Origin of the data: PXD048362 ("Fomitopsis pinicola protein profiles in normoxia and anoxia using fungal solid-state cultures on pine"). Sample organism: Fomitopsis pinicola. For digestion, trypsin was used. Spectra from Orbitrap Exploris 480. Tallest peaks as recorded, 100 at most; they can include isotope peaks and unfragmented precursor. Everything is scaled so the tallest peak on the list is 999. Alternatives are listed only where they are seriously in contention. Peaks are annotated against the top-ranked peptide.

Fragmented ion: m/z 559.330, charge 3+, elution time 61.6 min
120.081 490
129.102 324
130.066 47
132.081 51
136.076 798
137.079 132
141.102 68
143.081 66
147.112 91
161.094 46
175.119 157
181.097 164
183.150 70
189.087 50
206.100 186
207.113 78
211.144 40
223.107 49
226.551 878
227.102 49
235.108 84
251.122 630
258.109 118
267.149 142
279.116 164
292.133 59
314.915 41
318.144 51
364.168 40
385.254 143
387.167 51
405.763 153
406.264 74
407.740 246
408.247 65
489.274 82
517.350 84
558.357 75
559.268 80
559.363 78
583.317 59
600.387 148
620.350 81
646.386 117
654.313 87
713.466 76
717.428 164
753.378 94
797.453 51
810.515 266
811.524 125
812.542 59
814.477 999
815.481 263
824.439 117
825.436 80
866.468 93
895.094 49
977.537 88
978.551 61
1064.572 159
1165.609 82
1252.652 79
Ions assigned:
ion	m/z
y1+	175.119
y3+	385.254
y7++	405.763
y7++ isotope	406.264
y5+	600.387
b6+	654.313
y6+	713.466
b7+	753.378
y7+	810.515
y7+ isotope	811.524
b8+	866.468
Candidate: [-17.0265]-QALKDDVLPLSKPLR [high, 90%]
Molecular formula: C76H130N20O22; Theoretical neutral mass: 1674.9669 Da; Measured neutral mass: 1674.968 Da
Probable co-eluting peptide: MFFSTSYPAELTKR, charge 3, m/z 559.95; its peaks: b2+ 279.116, y5+ 646.386, y6+ 717.428, y7+ 814.477, y8+ 977.537, y9+ 1064.572, y11+ 1252.652